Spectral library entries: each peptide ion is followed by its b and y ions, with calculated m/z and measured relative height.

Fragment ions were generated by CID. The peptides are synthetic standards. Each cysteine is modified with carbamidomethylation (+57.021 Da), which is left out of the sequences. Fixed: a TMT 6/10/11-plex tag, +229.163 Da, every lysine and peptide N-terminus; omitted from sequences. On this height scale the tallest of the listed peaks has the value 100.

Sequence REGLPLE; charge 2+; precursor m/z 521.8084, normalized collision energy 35
148.060/1 = y1
261.145/9 = y2
343.213/19 = b4++
358.197/41 = y3
386.271/11 = b1
391.740/100 = b5++
448.282/70 = b6++
471.281/5 = y4
515.314/4 = b2
528.303/1 = y5
572.335/8 = b3
657.345/22 = y6
685.419/45 = b4
782.472/3 = b5
895.556/7 = b6

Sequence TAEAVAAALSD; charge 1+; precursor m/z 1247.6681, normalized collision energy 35
402.255/3 = b2
531.298/23 = b3
602.335/34 = b4
701.403/50 = b5
772.440/60 = b6
843.477/73 = b7
914.514/100 = b8
1027.599/58 = b9
1114.631/26 = b10

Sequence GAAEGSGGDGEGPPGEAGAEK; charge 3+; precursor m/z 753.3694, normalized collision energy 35
287.192/1 = b1
352.711/3 = y5++
358.229/3 = b2
376.276/22 = y1
417.232/1 = y6++
429.266/7 = b3
494.269/5 = y8++
505.318/34 = y2
542.795/94 = y9++
558.308/16 = b4
571.306/100 = y10++
576.355/14 = y3
615.330/8 = b5
633.377/62 = y4
635.827/5 = y11++
664.338/9 = y12++
702.362/14 = b6
704.414/86 = y5
721.852/6 = y13++
759.383/6 = b7
778.873/14 = y15++
816.405/8 = b8
833.457/12 = y6
850.900/3 = y17++
890.478/4 = y7
915.421/2 = y18++
931.432/13 = b9
950.940/2 = y19++
987.531/12 = y8
988.453/11 = b10
1084.584/11 = y9
1117.496/57 = b11
1141.605/8 = y10
1174.517/54 = b12
1271.570/3 = b13
1554.687/2 = b16

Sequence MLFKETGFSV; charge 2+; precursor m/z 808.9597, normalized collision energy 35
361.211/12 = b1
474.295/12 = b2
554.335/34 = b5++
572.316/2 = y8++
604.859/34 = b6++
621.363/11 = b3
628.858/1 = y9++
633.370/34 = b7++
706.904/100 = b8++
750.420/61 = b9++
978.621/5 = b4
996.556/12 = y7
1107.664/5 = b5
1143.625/16 = y8
1208.711/2 = b6
1256.709/17 = y9
1265.733/1 = b7
1412.801/1 = b8

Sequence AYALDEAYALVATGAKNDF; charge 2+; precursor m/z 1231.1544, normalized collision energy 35
464.271/11 = b2
535.308/18 = b3
648.392/14 = b4
752.414/13 = y4
763.419/71 = b5
823.451/8 = y5
880.473/33 = y6
892.461/38 = b6
963.498/53 = b7
981.520/37 = y7
1034.080/32 = b16++
1052.557/91 = y8
1091.101/19 = b17++
1126.562/49 = b8
1148.615/100 = b18++
1151.626/47 = y9
1197.599/58 = b9
1264.710/29 = y10
1310.683/51 = b10
1335.747/36 = y11
1409.751/47 = b11
1480.788/19 = b12
1498.810/27 = y12
1569.847/19 = y13
1581.836/6 = b13
1698.890/27 = y14
1709.895/2 = b15
1813.917/12 = y15
1927.001/4 = y16
1998.038/4 = y17

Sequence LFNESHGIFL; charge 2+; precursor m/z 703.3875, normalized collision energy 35
279.170/3 = y2
343.254/3 = b1
479.253/12 = b6++
490.323/4 = b2
507.764/87 = b7++
564.306/100 = b8++
586.335/3 = y5
604.366/2 = b3
637.840/77 = b9++
673.367/6 = y6
733.408/8 = b4
802.409/2 = y7
820.440/7 = b5
957.499/7 = b6
1014.521/1 = b7
1127.605/2 = b8